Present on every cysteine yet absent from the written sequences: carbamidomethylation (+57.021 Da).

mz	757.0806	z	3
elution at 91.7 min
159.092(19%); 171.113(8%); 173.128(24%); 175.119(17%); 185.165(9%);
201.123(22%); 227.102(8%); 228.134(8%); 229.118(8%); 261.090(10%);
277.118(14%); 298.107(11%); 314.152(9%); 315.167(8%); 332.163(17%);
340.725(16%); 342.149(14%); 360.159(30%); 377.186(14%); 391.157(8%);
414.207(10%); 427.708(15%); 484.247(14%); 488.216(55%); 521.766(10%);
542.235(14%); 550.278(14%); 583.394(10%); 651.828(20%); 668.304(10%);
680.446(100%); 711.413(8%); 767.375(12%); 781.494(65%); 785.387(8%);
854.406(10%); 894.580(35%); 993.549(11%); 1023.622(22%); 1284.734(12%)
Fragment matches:
- 171.113: internal-LG
- 173.128: internal-TV-CO
- 175.119: y1
- 201.123: internal-TV
- 228.134: internal-VQ
- 261.090: b2
- 277.118: internal-FE
- 315.167: internal-SVQ
- 332.163: a3
- 340.725: y6++
- 342.149: b3-H2O
- 360.159: b3
- 488.216: b4
- 583.394: y5
- 668.304: b6-H2O
- 680.446: y6
- 767.375: b7-H2O
- 781.494: y7
- 785.387: b7
- 854.406: b8-H2O
- 894.580: y8
- 1023.622: y9
- 1284.734: y12
Sequences that fit:
1. (ac)-MSVQPTVSLGGFEITPPVVLR - almost certain, 99%
Calculated mass: 2268.2188 Da
Precursor mass error: +0.5 ppm
Cleavages seen: 11 of 20
Protein match: Nucleophosmin (NPM1, P06748)
Protein positions: 81-101
Precursor neutral mass: 2268.220 Da

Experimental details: Material from Homo sapiens was analysed. Conditions of this sample: material: cell lysate; treatment: SPROX oxidation in chemical denaturant. The peptides result from digestion with trypsin. Fragmentation was carried out by HCD.